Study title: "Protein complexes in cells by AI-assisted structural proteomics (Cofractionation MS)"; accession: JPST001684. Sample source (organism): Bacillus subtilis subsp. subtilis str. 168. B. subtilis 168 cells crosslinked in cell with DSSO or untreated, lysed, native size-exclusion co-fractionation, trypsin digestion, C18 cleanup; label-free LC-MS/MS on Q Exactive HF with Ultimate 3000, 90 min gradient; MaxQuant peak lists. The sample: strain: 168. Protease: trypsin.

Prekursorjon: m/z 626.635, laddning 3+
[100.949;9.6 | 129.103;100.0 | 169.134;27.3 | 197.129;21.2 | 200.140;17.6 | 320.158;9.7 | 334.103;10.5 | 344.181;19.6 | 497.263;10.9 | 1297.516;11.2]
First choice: KAAENEM(ox)IVTLDDQER
Assignment confidence: uncertain
Observed mass: 1876.883 Da
Interpreted peaks: 200.140 [b2]